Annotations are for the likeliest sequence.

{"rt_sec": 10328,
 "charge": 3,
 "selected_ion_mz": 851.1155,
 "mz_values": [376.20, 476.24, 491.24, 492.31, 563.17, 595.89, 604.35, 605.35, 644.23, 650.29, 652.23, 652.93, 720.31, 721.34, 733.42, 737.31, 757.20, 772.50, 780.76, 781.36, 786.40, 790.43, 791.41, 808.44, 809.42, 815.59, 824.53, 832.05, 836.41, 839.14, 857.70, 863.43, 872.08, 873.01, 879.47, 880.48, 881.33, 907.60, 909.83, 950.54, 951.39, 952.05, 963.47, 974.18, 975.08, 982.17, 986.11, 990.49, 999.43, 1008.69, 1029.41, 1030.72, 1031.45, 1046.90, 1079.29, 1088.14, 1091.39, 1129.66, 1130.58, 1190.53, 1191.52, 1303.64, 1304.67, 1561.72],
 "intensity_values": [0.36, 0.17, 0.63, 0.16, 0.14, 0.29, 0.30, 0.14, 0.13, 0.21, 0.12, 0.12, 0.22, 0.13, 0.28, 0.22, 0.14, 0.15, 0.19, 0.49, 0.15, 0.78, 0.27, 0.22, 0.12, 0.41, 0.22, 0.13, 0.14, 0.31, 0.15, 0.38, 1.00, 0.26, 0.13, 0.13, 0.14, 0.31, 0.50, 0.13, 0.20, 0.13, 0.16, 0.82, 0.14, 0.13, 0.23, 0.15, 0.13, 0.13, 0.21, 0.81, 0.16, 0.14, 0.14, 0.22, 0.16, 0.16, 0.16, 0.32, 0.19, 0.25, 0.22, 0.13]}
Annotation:
- 376.20: y1 +K[TMT6plex]
- 491.24: y2 +D
- 604.35: y3 +L
- 733.42: y4 +E
- 790.43: y5 +G
- 990.49: y7 +SL
- 963.47: b6
- 1091.39: b7 +Q
- 1190.53: b8 +V
- 1303.64: b9 +L
- 652.23: b9(2+)
- 781.36: b11(2+) +QE
- 824.53: b12(2+) +S
- 909.83: b14(2+) +LG
- 974.18: b15(2+) +E
- 1030.72: b16(2+) +L
- 815.59: b12-H2O(2+)
- 872.08: b13-H2O(2+)
- 492.31: y2 isotope
- 605.35: y3 isotope
- 791.41: y5 isotope
- 1191.52: b8 isotope
- 1304.67: b9 isotope
Peptide candidates:
  [TMT6plex]-ETDQM[Oxidation]LQVLQESLGELDK[TMT6plex] with an M+1 precursor [0.85]
PTMs: a TMT 6/10/11-plex tag on the N-terminus, oxidation on M5 and a TMT 6/10/11-plex tag on K18 | Formula: C103[13C]8H186N24[15N]2O39S | Monoisotopic mass: 2549.3300 Da | Intensity explained: 55% | Bond coverage: 11 of 17

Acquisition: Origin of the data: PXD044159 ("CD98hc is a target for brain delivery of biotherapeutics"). Sample source (organism): Homo sapiens. The proteins were cleaved with trypsin. Recorded with CID fragmentation (instrument: Orbitrap Fusion). MS2 resolution: low (0.5 m/z tolerance).